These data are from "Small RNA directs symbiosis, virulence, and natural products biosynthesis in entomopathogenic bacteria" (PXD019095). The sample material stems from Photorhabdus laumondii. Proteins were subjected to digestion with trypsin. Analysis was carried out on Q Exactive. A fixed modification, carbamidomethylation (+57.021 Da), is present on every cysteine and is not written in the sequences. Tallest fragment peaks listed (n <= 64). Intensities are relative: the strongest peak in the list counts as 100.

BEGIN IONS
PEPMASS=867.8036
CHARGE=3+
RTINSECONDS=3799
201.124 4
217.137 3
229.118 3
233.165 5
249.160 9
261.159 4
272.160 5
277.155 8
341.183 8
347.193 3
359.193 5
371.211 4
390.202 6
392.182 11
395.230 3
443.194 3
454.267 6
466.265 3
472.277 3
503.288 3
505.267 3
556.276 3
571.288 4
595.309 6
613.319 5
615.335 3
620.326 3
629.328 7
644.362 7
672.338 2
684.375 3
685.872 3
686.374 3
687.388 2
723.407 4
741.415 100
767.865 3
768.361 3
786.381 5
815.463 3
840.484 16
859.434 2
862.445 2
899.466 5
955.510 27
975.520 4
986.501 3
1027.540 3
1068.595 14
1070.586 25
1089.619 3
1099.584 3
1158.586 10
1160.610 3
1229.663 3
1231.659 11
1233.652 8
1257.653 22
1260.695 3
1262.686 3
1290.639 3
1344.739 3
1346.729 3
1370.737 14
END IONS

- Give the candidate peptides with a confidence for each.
  SALSINTKPDMVIYLDVPPSIAEK
Estimated confidence: 0.99

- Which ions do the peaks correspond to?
  y3 +AEK at 347.193; y6 +PSI at 644.362; y7 +P at 741.415; y7^2+ at 371.211; y8 +V at 840.484; y9 +D at 955.510; y10 +L at 1068.595; y11 +Y at 1231.659; y12 +I at 1344.739; b3 +SAL at 272.160; b4 +S at 359.193; b5 +I at 472.277; b8 +NTK at 815.463; b10 +PD at 1027.540; b11 +M at 1158.586; b12 +V at 1257.653; b12^2+ at 629.328; b13 +I at 1370.737; b13^2+ at 685.872; y7-H2O at 723.407; b4-H2O at 341.183; b5-H2O at 454.267; b10-H2O^2+ at 505.267; b11-NH3^2+ at 571.288; b12-H2O^2+ at 620.326; a12 at 1229.663; internal LS at 201.124; internal LD at 229.118; internal IY-CO at 249.160; internal IY at 277.155; internal YLD at 392.182; internal PPSI at 395.230; internal PDMV at 443.194; internal PPSIA at 466.265; internal PDMVI at 556.276; internal PPSIAE at 595.309; b13^2+ isotope at 686.374

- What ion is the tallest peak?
  m/z 741.415 is due to y7, that is, the last 7 residues (PPSIAEK), charge 1+.

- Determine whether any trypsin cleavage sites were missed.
  No.

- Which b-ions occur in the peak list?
  b3, b4, b5, b8, b10, b11, b12 and b13.

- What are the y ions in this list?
  y3, y6, y7, y8, y9, y10, y11 and y12.